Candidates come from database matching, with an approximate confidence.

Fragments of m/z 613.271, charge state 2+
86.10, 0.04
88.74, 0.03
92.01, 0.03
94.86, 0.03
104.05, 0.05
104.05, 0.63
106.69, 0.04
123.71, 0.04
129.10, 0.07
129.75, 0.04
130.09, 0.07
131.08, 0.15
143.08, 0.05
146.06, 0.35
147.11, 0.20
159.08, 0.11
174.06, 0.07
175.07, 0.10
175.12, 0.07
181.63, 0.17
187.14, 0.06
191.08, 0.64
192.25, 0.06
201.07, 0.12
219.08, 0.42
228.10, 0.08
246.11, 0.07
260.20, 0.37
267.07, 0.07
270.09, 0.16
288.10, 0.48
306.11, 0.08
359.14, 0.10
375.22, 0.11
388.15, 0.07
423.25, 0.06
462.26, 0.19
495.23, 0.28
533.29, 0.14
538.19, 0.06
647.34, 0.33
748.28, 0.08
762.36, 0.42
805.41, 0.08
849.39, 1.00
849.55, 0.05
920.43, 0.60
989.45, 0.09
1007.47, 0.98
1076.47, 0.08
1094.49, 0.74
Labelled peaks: y1 +K 147.11; y2 +L 260.20; y3 +D 375.22; y4 +S 462.26; y5 +A 533.29; y6 +N 647.34; y7 +D 762.36; y8 +S 849.39; y9 +A 920.43; y10 +S 1007.47; y11 +S 1094.49; b2 +MS 219.08; b3 +S 306.11; y1-H2O 129.10; y1-NH3 130.09; y10-H2O 989.45; y10-H2O²⁺ 495.23; b2-H2O 201.07; b3-H2O 288.10; b4-H2O 359.14; a2 191.08; int. SA-CO 131.08; int. SA 159.08; int. SS 175.07; int. SSA-H2O 228.10; int. SSA 246.11; int. ASDN 388.15; Imm-L/I 86.10; Imm-M 104.05
Putative IDs: {"MSSASDNASDLK": "99%"}
PTMs: none
Monoisotopic mass: 1224.5292 Da
Bond coverage: 11 of 11
Observed mass: 1224.527 Da
Stretches of unproven order: none

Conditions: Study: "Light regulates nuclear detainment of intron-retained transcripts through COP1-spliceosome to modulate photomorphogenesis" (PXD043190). The sample is from Arabidopsis thaliana. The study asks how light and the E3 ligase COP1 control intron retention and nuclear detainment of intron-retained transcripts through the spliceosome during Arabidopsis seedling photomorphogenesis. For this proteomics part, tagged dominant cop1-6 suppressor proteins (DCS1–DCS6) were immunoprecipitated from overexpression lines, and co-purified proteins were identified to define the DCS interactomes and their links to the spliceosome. Sample conditions: genotype: DCS2 overexpression (YFP tag); treatment: immunoprecipitation bait DCS2 (YFP tag). Proteins were proteolysed with trypsin. The measurements used Orbitrap Fusion as the mass spectrometer and HCD for fragmentation.